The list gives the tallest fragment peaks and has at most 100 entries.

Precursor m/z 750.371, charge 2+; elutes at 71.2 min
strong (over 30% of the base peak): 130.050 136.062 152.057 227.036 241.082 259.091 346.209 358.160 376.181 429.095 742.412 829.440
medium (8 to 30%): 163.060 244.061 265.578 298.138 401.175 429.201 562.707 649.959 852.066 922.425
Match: [Acetyl]-SEVAQNSPAEVQAK
Assignment confidence: very strong, 99%
Mods: acetylation on the N-terminus | Calculated mass: 1498.7264 Da | Share of listed intensity explained: 52% | Protein: Translation machinery-associated protein 22 (tma22, Q4WBL6) | Location: 2-15 | Observed mass: 1498.727 Da
Annotated peaks:
241.082,b2-H2O
358.160,b3
742.412,y7
259.091,b2
130.050,b1
829.440,y8
346.209,y3
401.175,internal AQNS
429.201,b4
298.138,internal PAE

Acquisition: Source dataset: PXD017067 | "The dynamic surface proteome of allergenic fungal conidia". Conditions of this sample: strain: CEA10; material: resting conidia. Proteolysis was carried out with trypsin. Note that the instrument was Q Exactive.